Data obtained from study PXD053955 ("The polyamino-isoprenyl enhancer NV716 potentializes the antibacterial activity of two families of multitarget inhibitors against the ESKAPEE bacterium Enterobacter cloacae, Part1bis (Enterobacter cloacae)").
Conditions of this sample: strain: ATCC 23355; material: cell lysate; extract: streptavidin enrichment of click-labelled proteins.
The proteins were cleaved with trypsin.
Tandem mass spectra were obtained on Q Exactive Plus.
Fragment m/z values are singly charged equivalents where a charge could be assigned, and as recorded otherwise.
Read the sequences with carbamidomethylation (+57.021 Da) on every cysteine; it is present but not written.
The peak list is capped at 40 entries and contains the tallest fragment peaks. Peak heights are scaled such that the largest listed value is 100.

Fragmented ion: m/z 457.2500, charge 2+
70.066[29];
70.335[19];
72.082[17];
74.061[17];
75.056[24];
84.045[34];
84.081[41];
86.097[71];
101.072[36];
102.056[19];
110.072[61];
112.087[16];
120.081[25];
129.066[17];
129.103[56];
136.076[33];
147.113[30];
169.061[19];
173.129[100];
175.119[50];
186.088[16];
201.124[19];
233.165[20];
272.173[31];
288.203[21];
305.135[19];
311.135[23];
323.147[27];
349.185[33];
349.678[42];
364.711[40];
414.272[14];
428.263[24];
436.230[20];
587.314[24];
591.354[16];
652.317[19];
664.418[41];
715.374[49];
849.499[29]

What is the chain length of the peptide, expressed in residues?
Residue count: 8.

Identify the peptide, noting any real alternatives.
GQHLLAM[Oxidation]K (prob. 99%)

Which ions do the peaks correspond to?
m/z 84.045: immonium Q-NH3
m/z 84.081: immonium K-NH3
m/z 86.097: immonium L/I
m/z 101.072: immonium Q
m/z 110.072: immonium H
m/z 129.103: y1-H2O
m/z 147.113: y1
m/z 169.061: b2-NH3
m/z 186.088: b2
m/z 305.135: b3-H2O
m/z 323.147: b3
m/z 364.711: y6 2+
m/z 414.272: y4-CH4SO
m/z 436.230: b4
m/z 591.354: y5
m/z 664.418: y6-CH4SO

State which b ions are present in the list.
b2, b3 and b4.

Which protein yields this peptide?
Universal stress protein E (DM877_23615, A0A4Q2E3F2), residues 223 to 230; number of other genes with the same peptide: 6.

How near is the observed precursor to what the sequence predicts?
Error +0.4 ppm vs. calculated m/z 457.2498.

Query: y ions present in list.
y1, y5 and y6.